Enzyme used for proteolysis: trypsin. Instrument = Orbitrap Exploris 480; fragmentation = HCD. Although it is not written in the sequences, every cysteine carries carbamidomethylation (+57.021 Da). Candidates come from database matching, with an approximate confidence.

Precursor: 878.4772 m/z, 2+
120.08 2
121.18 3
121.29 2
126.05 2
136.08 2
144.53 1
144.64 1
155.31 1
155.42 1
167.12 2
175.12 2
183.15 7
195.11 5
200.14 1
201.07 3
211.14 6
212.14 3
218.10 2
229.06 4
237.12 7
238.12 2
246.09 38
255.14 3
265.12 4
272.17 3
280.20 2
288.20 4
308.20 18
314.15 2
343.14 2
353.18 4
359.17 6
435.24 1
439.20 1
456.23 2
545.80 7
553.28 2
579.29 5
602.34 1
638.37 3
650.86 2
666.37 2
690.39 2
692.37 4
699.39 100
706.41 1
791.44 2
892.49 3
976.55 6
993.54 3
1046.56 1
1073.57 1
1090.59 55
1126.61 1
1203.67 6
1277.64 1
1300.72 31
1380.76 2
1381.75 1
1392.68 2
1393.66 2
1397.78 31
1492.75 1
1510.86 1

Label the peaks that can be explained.
- y(1), 175.12
- y(2), 272.17
- y(3), 435.24
- y(5), 579.29
- y(6), 692.37
- y(7), 791.44
- y(8), 892.49
- y(9), 993.54
- y(10), 1090.59
- y(10)^2, 545.80
- y(11), 1203.67
- y(11)^2, 602.34
- y(12), 1300.72
- y(12)^2, 650.86
- y(13), 1397.78
- y(13)^2, 699.39
- y(14), 1510.86
- b(2), 246.09
- b(3), 359.17
- b(4), 456.23
- b(5), 553.28
- b(6), 666.37
- y(2)-17, 255.14
- y(10)-17, 1073.57
- y(13)-17, 1380.76
- y(13)-18^2, 690.39
- b(2)-17, 229.06
- b(4)-17, 439.20
- a(2), 218.10
- a(6), 638.37
- int(PP-28), 167.12
- int(LP-28), 183.15
- int(PP), 195.11
- int(LP), 211.14
- int(LPP), 308.20
- immonium Y, 136.08

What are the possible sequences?
MNLPPLPTTVIGSYPR
Assignment confidence: near certain
Other possibilities: none

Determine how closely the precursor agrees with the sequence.
The computed m/z is 878.4767; the error is therefore +0.5 ppm.